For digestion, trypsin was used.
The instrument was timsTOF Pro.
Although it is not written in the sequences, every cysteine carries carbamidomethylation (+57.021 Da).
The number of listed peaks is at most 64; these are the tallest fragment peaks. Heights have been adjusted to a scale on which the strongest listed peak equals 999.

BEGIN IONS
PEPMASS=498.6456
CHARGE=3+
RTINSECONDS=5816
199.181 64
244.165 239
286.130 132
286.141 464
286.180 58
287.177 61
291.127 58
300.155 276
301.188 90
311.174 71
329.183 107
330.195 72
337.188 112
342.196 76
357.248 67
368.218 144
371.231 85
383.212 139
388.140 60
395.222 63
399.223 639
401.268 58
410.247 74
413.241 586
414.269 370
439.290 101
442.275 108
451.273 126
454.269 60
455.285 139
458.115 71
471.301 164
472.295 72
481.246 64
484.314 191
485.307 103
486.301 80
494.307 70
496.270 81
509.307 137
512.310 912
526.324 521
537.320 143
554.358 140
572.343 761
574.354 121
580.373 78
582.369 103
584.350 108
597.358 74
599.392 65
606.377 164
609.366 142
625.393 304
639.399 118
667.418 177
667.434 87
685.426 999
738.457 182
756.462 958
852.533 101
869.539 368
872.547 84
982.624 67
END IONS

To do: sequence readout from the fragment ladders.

The neutral mass calculated from the precursor m/z 498.6456 and charge 3+ is 1492.915 Da.

Series: y; read from: C-terminus; start: water plus a proton (19.018):
y2 244.165: +225.147 = a gap consistent with K + P
y3 357.248: +113.083 = L/I
y4 471.301: +114.053 = N
y5 572.343: +101.042 = T
y6 685.426: +113.083 = L/I
y7 756.462: +71.036 = A
y8 869.539: +113.077 = L/I
y9 982.624: +113.085 = L/I
From the last y ion up to MH+: 511.30 = a gap of unknown composition

b fragments, read from the N-terminus, starting with one proton (1.007):
b? 286.141: +285.134 = a gap consistent with E + R, or V + W
b? 399.223: +113.082 = L/I
b? 512.310: +113.087 = L/I
b? 625.393: +113.083 = L/I

Together the steps give <285.134>LLLLALTNL<225.147>, with each open stretch written as its mass. Mass does not tell L from I, so L stands for either.

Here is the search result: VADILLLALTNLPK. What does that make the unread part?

285.134 = VAD (calculated 285.132)
225.147 = PK (calculated 225.148)
Total: 1492.923 Da calculated, 1492.915 Da from the precursor.

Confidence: 90%
Assignments:
m/z 244.165: y_2
m/z 357.248: y_3
m/z 471.301: y_4
m/z 572.343: y_5
m/z 685.426: y_6
m/z 756.462: y_7
m/z 869.539: y_8
m/z 982.624: y_9
m/z 286.141: b_3
m/z 399.223: b_4
m/z 512.310: b_5
m/z 625.393: b_6
m/z 454.269: y_4-NH3
m/z 667.418: y_6-H2O
m/z 738.457: y_7-H2O
m/z 852.533: y_8-NH3
m/z 494.307: b_5-H2O
m/z 371.231: a_4
m/z 484.314: a_5
m/z 300.155: int. ADI
m/z 311.174: int. LTN-H2O
m/z 329.183: int. LTN
m/z 413.241: int. ADIL
m/z 455.285: int. DILL